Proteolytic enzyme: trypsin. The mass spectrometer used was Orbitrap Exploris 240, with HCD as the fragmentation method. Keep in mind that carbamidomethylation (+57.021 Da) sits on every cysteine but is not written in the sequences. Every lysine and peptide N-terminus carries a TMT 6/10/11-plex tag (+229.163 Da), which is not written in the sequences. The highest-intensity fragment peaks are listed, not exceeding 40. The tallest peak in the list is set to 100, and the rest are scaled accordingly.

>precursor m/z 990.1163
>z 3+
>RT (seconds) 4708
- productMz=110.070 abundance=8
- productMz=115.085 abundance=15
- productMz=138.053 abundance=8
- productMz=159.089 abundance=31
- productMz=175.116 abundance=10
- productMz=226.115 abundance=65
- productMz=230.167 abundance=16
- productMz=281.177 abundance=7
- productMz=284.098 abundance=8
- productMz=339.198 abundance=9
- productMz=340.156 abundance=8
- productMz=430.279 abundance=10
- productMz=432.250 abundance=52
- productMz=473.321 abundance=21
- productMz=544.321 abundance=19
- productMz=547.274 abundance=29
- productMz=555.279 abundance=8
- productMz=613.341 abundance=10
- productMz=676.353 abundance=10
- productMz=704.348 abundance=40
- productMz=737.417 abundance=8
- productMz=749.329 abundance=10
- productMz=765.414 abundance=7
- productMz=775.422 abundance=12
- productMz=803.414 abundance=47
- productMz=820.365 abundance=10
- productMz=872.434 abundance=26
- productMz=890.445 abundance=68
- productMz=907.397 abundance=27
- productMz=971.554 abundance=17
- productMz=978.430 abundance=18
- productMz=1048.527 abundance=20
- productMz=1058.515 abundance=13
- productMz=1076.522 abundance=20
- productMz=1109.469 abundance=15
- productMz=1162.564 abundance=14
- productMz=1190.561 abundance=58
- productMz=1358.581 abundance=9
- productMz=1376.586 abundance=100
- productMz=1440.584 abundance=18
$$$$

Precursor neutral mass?
2967.327 Da, obtained as 3 × (m/z − 1.00728).

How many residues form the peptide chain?
Length: 25 residues.

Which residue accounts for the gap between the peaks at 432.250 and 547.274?
The residue matching the gap of 115.024 is aspartate (D), residue mass 115.027.

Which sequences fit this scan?
TVNCVSWNPQIPSM(+15.99)MASASDDGTVR - 95%

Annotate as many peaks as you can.
1376.586	y14-CH4SO
890.445	b6
226.115	internal-PQ
1190.561	b8
432.250	y4
803.414	b5
704.348	b4
159.089	Imm-W
547.274	y5
907.397	y9
872.434	b6-H2O
1048.527	a7
1076.522	b7
544.321	b3
1440.584	y14
978.430	y10
230.167	cleaved tag
1109.469	y11
1162.564	a8
1058.515	b7-H2O
775.422	a5
749.329	y7
430.279	b2
676.353	a4
820.365	y8
175.116	y1
339.198	internal-PQI
340.156	internal-NPQ

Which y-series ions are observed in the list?
y1, y4, y5, y7, y8, y9, y10, y11 and y14.

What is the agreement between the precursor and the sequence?
From the calculated m/z, 990.1315, an error of -15.4 ppm follows.